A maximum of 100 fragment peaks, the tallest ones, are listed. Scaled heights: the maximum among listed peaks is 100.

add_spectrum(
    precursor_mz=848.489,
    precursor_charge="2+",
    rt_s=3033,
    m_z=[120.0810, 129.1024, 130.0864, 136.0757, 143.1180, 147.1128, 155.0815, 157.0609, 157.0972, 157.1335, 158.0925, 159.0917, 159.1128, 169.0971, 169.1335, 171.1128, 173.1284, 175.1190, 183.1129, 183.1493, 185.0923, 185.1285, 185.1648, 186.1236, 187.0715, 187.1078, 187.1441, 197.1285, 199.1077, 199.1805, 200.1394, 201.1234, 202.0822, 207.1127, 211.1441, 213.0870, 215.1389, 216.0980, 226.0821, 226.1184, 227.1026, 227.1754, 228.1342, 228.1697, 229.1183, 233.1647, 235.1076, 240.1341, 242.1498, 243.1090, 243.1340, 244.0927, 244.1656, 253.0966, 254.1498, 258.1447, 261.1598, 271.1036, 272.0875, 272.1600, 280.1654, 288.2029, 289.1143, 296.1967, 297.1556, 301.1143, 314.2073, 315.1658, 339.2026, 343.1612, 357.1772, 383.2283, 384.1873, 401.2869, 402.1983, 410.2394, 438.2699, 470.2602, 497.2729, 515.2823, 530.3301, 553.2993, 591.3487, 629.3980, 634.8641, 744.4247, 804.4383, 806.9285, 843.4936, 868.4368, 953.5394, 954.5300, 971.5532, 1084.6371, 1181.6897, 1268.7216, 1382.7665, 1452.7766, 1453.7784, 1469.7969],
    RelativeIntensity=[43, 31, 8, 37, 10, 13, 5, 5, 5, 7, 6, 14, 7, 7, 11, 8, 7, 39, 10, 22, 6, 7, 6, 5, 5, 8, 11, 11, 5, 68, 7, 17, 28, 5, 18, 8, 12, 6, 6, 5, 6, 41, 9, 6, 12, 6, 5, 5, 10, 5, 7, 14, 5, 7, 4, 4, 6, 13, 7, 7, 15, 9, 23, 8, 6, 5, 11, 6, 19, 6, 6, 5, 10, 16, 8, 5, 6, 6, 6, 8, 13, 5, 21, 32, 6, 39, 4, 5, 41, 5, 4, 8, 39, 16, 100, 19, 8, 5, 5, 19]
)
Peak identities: 175.1190 (y1); 288.2029 (y2); 401.2869 (y3); 530.3301 (y4); 629.3980 (y5); 744.4247 (y6); 843.4936 (y7); 971.5532 (y8); 1084.6371 (y9); 1181.6897 (y10); 591.3487 (y10 2+); 1268.7216 (y11); 634.8641 (y11 2+); 1382.7665 (y12); 1469.7969 (y13); 227.1754 (b2); 314.2073 (b3); 515.2823 (b5); 158.0925 (y1-NH3); 953.5394 (y8-H2O); 954.5300 (y8-NH3); 1452.7766 (y13-NH3); 296.1967 (b3-H2O); 410.2394 (b4-H2O); 497.2729 (b5-H2O); 199.1805 (a2); 157.0972 (internal SP-CO); 173.1284 (internal LS-CO); 183.1129 (internal LS-H2O); 183.1493 (internal PL-CO); 185.0923 (internal SP); 200.1394 (internal QV-CO); 201.1234 (internal LS); 202.0822 (internal SN); 211.1441 (internal PL); 215.1389 (internal EL-CO); 228.1342 (internal QV); 229.1183 (internal VE); 242.1498 (internal LQ); 243.1340 (internal EL); 271.1036 (internal SNS-H2O); 289.1143 (internal SNS); 297.1556 (internal LSN-H2O); 315.1658 (internal LSN); 339.2026 (internal PLQ); 343.1612 (internal QVD); 402.1983 (internal LSNS); 438.2699 (internal PLQV); 553.2993 (internal PLQVD); 1453.7784 (y13-NH3 M+1)
Match: LLSNSPLQVDVELLR 99%
PTMs: none; Chemical formula: C75H130N20O24; Monoisotopic mass: 1694.9567 Da; Organism: Aliivibrio salmonicida; Observed mass: 1694.963 Da; Order not shown by the fragments: none

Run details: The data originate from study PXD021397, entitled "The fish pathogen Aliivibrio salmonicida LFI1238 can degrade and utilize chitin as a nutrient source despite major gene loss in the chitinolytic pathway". Species of origin: Aliivibrio salmonicida LFI1238. Sample details: strain: LFI1238; medium: minimal medium with 1% beta-chitin as sole carbon source; time: mid-exponential phase. Enzymatic digestion was performed using trypsin. The measurements used Q Exactive as the mass spectrometer and HCD for fragmentation.